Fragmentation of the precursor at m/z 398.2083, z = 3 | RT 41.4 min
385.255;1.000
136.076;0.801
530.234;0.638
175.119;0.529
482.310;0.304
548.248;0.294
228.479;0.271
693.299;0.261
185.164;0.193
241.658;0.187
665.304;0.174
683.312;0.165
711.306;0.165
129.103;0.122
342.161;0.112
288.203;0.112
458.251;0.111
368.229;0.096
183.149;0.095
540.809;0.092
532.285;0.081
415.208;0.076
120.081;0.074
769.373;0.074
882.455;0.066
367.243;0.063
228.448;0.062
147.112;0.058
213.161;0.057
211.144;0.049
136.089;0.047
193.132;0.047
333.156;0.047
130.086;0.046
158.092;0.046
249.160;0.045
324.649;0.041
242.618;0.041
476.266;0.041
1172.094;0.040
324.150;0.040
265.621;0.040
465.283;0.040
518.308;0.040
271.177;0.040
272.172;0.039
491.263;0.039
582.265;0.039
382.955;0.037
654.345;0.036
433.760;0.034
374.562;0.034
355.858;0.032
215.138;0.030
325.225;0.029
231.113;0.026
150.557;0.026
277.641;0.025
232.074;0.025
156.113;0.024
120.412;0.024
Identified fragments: 175.119: y1; 288.203: y2; 385.255: y3; 193.132: y3^2; 482.310: y4; 241.658: y4^2; 532.285: y8^2; 548.248: b4; 711.306: b5; 158.092: y1-NH3; 271.177: y2-NH3; 367.243: y3-H2O; 368.229: y3-NH3; 465.283: y4-NH3; 415.208: b3-H2O; 530.234: b4-H2O; 265.621: b4-H2O^2; 693.299: b5-H2O; 683.312: a5; 183.149: int PL-CO; 211.144: int PL; 582.265: int FRDY; 120.081: Imm-F; 136.076: Imm-Y
Possible sequences:
  EFRDYPPLR	near certain
Formula: C55H81N15O15 | Theoretical neutral mass: 1191.6037 Da | Matched intensity: 70% | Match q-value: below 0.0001 | Species: Homo sapiens | Measured neutral mass: 1191.603 Da

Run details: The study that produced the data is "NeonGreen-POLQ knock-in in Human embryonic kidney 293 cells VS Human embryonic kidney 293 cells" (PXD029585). The analysed material came from Homo sapiens. Conditions of this sample: strain: HEK-293T; material: nuclear extract; extract: mNeonGreen-Trap immunoprecipitation. The protease used was trypsin. MS/MS on Orbitrap Exploris 480, fragmentation by HCD.